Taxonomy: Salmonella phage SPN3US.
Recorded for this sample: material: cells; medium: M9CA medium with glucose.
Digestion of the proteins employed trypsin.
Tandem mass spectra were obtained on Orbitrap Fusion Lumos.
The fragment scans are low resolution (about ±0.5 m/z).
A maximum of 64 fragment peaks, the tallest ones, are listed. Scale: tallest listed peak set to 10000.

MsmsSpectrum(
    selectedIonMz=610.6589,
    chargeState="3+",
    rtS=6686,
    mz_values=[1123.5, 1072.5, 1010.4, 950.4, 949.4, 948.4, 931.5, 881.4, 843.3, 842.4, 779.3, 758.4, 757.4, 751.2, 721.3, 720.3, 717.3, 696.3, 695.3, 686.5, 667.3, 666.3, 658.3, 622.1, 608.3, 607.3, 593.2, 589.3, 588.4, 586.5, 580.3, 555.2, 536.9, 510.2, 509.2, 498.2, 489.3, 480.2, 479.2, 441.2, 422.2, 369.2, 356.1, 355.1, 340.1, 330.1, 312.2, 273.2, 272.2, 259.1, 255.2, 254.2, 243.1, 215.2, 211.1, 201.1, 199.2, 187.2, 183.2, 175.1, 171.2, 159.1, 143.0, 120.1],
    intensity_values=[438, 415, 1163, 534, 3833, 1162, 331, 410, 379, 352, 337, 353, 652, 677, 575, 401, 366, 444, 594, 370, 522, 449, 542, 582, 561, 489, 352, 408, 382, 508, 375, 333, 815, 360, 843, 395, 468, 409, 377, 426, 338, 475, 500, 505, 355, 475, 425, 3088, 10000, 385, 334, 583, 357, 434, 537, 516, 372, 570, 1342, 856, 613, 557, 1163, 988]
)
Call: ESIEEAVSEVVNALK(+57.02)R - 0.70
Neutral mass: 1828.955 Da
Peak identities: 175.1 -> y1+, 536.9 -> y9++, 757.4 -> y6+, 658.3 -> y5+, 330.1 -> b3+, 441.2 -> b4-H2O+, 312.2 -> b3-H2O+, 1072.5 -> y9+, 588.4 -> b5+, 686.5 -> y12++